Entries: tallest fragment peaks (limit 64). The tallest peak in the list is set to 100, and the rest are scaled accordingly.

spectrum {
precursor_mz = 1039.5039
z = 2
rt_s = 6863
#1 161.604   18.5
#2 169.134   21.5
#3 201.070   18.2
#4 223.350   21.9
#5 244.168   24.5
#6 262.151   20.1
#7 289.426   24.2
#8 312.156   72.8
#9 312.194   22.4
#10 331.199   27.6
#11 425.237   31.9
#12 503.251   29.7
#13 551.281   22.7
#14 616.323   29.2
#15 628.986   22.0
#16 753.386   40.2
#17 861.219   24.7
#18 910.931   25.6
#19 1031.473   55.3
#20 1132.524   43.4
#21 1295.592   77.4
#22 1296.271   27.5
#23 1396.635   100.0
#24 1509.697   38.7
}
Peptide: IGSPVDLTYTYDHLGDSPK
Confidence: 0.99
Competing matches: -
Modified residues: none; Bonds covered: 11 of 18; Protein's organism: Homo sapiens; Precursor neutral mass: 2076.993 Da; Termini: one end was not made by the enzyme; Order not shown by the fragments: I1-S3, P4-D6, Y11-D12, G15-D16, P18-K19
Annotation: 244.168: y2+ | 312.156: internal PVD | 331.199: y3+ | 425.237: internal PVDL | 503.251: y5+ | 551.281: b6-H2O+ | 616.323: y6+ | 753.386: y7+ | 910.931: y16++ | 1031.473: y9+ | 1132.524: y10+ | 1295.592: y11+ | 1396.635: y12+ | 1509.697: y13+

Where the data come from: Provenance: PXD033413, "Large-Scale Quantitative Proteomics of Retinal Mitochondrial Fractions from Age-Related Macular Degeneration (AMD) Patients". The sample is from Homo sapiens. The sample: material: retinal pigment epithelium, organelle-enriched fraction; clinical group: early AMD (Minnesota Grading System stage 2). Proteins were proteolysed with trypsin. Spectra were acquired on Orbitrap Fusion Lumos.